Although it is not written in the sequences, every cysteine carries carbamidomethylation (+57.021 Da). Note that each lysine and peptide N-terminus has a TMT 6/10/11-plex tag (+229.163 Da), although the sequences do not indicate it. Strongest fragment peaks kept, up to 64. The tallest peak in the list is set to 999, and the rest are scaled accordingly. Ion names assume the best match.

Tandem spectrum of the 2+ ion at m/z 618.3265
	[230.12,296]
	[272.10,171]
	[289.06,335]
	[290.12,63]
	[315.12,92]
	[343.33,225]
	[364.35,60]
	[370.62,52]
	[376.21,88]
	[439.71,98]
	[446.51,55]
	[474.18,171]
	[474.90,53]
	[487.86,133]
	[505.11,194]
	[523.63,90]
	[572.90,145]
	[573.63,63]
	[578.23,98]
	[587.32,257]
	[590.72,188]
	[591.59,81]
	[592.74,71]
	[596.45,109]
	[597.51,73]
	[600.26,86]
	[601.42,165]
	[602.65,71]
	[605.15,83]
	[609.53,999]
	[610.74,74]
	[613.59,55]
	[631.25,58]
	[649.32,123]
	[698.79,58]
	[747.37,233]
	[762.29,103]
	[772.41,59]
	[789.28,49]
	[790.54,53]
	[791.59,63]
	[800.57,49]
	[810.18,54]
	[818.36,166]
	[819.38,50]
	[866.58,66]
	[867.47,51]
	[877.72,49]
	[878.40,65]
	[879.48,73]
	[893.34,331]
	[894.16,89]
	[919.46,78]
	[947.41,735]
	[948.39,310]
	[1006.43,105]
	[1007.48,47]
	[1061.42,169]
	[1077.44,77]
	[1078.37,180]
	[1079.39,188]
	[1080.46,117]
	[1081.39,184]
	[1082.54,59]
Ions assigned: 609.53 = p-H2O++ | 947.41 = b6 | 289.06 = y2 | 893.34 = y7 | 948.39 = b6 iso1 | 587.32 = b3 | 747.37 = b4 | 343.33 = b1 | 272.10 = y2-NH3 | 474.18 = b2 | 1061.42 = b7 | 818.36 = b5 | 649.32 = y5 | 762.29 = y6 | 315.12 = a1 | 894.16 = y7 iso1 | 919.46 = a6 | 631.25 = y5-H2O | 819.38 = b5 iso1
Rank 1: LMLCAENR, very high, 99%
Theoretical neutral mass: 1234.6365 Da | Error: +1.6 ppm | Share of listed intensity explained: 53% | Cleavages seen: 7 of 7 | Measured neutral mass: 1234.638 Da | Order taken from the database: none

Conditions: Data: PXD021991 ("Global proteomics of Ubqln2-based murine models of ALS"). Organisms in this study: Homo sapiens and Mus musculus. The study asks how loss or mutation of the proteasome shuttle UBQLN2, linked to familial ALS/FTD, changes the proteome of mouse neural tissue. This dataset is one TMT10-plex of hippocampus from Ubqln2 knockout and wild-type littermate male mice. It was split into 12 high-pH reversed-phase fractions, each analysed by SPS-MS3. Urea lysis, reduction/alkylation, methanol-chloroform precipitation, LysC/trypsin digestion, TMT10-plex labelling, basic-pH reversed-phase fractionation (12 fractions), nanoLC C18 with SPS-MS3 on an Orbitrap Fusion. Recorded for this sample: material: hippocampus; tmt channels: Ubqln2 knockout and wild type littermates mixed; method: TMT10-plex SPS-MS3, Orbitrap Fusion; fraction: 1. Proteins were digested with trypsin. Frag. method: CID. Low-resolution MS/MS; allow 0.5 m/z on fragment masses.